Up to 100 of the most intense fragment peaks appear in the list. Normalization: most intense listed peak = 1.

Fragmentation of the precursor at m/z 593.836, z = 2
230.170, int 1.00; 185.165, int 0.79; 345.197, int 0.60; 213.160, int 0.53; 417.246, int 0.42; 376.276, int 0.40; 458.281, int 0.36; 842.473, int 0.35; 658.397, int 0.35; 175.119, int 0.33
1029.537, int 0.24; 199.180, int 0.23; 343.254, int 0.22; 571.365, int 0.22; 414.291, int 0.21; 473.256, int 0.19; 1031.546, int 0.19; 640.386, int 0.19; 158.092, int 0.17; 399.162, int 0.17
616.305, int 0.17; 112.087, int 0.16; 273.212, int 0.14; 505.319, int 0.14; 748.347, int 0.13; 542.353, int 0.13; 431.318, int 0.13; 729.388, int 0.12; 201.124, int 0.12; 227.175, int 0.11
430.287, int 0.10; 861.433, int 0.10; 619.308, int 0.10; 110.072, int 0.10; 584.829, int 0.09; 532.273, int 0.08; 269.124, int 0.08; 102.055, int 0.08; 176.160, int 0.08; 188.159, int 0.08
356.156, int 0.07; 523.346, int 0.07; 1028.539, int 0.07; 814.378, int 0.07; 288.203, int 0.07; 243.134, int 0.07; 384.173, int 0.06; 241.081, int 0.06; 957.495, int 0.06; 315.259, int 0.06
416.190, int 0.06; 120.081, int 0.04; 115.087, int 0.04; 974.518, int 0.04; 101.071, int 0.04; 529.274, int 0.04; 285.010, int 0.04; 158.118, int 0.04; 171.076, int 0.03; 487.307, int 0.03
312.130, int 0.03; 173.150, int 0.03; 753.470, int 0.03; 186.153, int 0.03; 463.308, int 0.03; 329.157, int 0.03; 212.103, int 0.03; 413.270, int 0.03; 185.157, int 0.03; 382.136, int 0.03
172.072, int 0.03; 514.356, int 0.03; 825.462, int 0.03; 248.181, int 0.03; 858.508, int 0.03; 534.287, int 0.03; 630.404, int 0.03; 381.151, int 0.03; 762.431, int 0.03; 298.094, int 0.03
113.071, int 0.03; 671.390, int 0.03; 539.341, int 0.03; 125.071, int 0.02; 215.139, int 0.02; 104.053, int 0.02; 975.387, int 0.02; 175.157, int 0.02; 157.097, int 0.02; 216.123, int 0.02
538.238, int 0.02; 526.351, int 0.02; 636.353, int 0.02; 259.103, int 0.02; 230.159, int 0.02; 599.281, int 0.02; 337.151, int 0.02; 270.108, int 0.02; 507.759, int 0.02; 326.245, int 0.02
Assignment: [TMT6plex]-DLLSISD[Dehydrated]GR - 85%
Mods: a TMT 6/10/11-plex tag on the N-terminus and dehydration on D7
Chemical formula: C48[13C]4H88N13[15N]O17
Calculated mass: 1185.6556 Da
Intensity explained: 40%
Backbone bonds with an ion: 7 of 8
Organism: Mus musculus
Residues whose order the peaks leave open: D7-G8
Assigned peaks: 112.087: imm(R-NH3) | 158.092: y1-NH3 | 175.119: y1 | 230.170: whole tag | 312.130: y3-NH3 | 329.157: y3 | 345.197: b1 | 399.162: y4-NH3 | 416.190: y4 | 430.287: a2 | 458.281: b2 | 529.274: y5 | 571.365: b3 | 584.829: parent-H2O²⁺ | 599.281: y6-NH3 | 616.305: y6 | 630.404: a4 | 640.386: b4-H2O | 658.397: b4 | 729.388: y7 | 753.470: b5-H2O | 842.473: y8 | 858.508: b6

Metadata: The sample was taken from Mus musculus. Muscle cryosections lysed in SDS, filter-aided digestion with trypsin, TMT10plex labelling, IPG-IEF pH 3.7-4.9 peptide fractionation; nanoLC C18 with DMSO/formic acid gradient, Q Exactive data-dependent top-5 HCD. Recorded for this sample: strain: C57BL/6 background; material: tibialis anterior muscle; health: mixed: healthy and Duchenne muscular dystrophy models; time: 16 weeks of age; multiplexed genotypes: wild type, mdx, mdx52 (3 mice each); fraction: IEF fraction 17. The protease used was trypsin. Fragmentation by HCD; spectra measured on Q Exactive.